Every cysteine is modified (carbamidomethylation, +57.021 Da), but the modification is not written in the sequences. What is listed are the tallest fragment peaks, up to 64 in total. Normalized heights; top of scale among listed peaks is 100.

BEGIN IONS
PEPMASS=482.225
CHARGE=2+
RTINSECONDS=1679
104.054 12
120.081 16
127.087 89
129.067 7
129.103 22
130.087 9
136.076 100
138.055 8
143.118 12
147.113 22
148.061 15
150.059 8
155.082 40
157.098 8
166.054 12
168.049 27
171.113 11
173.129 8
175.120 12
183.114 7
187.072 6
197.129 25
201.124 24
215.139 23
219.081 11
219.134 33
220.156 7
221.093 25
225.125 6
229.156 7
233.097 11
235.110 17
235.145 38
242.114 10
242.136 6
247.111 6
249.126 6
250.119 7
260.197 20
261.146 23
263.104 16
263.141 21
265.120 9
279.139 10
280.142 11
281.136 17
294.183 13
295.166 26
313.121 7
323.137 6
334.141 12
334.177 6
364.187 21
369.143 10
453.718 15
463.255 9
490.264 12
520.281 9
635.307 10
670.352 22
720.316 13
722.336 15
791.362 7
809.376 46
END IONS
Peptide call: GPSSDMELK
Confidence: confident, 99%
Formula: C39H66N10O16S
Calculated mass: 962.4379 Da
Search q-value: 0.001
Neutral mass: 962.435 Da
Order not fixed by the main ion series: M6-E7
Assignments: y1 (147.113), y2 (260.197), y4 (520.281), y5 (635.307), y6 (722.336), y7 (809.376), y8++ (453.718), b2 (155.082), b3 (242.114), y1-H2O (129.103), y1-NH3 (130.087), y7-H2O (791.362), a2 (127.087), Imm-M (104.054)

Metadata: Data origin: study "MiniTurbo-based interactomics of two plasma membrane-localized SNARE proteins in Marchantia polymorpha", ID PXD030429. Taxon: Marchantia polymorpha. Digested with trypsin. Fragmentation by HCD; spectra measured on Q Exactive.